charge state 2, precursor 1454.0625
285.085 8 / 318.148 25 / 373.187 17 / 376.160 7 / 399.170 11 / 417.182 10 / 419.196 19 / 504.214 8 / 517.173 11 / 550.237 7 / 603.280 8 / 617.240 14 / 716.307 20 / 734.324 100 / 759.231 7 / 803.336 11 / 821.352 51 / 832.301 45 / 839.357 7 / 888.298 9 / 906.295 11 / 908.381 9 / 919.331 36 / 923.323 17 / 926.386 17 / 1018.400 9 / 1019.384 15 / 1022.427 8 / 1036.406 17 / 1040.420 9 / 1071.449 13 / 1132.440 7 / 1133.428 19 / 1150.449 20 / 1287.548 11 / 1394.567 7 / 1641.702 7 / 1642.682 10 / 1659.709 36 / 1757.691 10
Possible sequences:
1. DDGEMGGNFLNPFQSESYSPSMTMS[+79.9663]V	probable, 85%
2. other	unlikely, 15%
Chemical formula: C119H176N29O48PS3 | Calculated mass: 2906.1122 Da | Precursor error: -0.6 ppm | Bond coverage: 8 of 25 | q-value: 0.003 | Protein match: Single-stranded DNA-binding protein 2 (SSBP2, P81877) | Protein positions: 336-361 | Neutral mass: 2906.110 Da | Residues the ladder does not order: D1-F9, P12-F13, Q14-Y18, P20-M22, T23-M24, S25-V26
Labelled peaks:
y2	285.085
y4	517.173
y7	832.301
y8	919.331
y15	1757.691
b9	923.323
b10	1036.406
b11	1150.449
b13	1394.567
y3-H3PO4	318.148
y4-H3PO4	419.196
y5-H3PO4	550.237
y7-H3PO4	734.324
y8-H3PO4	821.352
y10-H3PO4	1071.449
y15-H3PO4	1659.709
b8-NH3	759.231
b9-NH3	906.295
b10-H2O	1018.400
b10-NH3	1019.384
b11-H2O	1132.440
b11-NH3	1133.428
internal PFQ	373.187
internal GGNF	376.160
internal PSMT	417.182

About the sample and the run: The sample analysed here came from Homo sapiens. enzyme=trypsin. Instrument for these spectra: Q Exactive HF-X. Charge deconvolution was applied to those fragments whose charge was readable.